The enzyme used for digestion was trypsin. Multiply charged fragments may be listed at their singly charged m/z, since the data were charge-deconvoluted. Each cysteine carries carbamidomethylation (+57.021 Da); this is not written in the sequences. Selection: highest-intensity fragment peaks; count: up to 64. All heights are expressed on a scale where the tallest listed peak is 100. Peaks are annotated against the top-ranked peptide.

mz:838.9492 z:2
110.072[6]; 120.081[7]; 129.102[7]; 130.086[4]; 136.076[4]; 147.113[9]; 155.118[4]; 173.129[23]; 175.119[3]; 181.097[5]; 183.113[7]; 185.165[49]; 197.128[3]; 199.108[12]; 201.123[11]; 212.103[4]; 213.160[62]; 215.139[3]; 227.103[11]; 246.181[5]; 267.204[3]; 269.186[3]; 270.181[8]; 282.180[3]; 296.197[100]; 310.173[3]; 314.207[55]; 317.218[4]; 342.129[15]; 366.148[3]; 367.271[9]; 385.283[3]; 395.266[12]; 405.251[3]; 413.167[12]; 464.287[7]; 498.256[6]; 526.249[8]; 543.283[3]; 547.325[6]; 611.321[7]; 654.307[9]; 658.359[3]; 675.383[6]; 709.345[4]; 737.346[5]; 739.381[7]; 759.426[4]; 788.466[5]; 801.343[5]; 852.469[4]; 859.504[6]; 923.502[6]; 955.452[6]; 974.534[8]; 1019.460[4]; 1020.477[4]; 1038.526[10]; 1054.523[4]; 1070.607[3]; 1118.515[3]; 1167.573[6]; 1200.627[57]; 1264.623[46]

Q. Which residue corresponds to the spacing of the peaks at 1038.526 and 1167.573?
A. It works out to 129.047, which fits glutamate (E) (residue mass 129.043).

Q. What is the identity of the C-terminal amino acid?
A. Lysine, K.

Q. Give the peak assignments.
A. 120.081 Imm-F | 129.102 y1-H2O | 130.086 y1-NH3 | 147.113 y1 | 173.129 internal VT-CO | 183.113 internal VT-H2O | 185.165 a2 | 197.128 internal VP | 199.108 internal PE-CO | 201.123 internal VT | 213.160 b2 | 227.103 internal PE | 246.181 y2 | 296.197 b3-H2O | 314.207 b3 | 317.218 y3 | 342.129 internal PED | 366.148 internal M(+15.99)FA | 395.266 b4-H2O | 413.167 internal PEDA | 464.287 y4 | 526.249 internal PEDAL | 547.325 y5-CH4SO | 611.321 y5 | 654.307 internal PEDALQ | 675.383 y6-CH4SO | 739.381 y6 | 788.466 y7-CH4SO | 852.469 y7 | 859.504 y8-CH4SO | 923.502 y8 | 974.534 y9-CH4SO | 1038.526 y9 | 1167.573 y10 | 1200.627 y11-CH4SO | 1264.623 y11

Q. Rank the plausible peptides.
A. LVTVPEDALQM(+15.99)FAVK
Est. probability: 0.99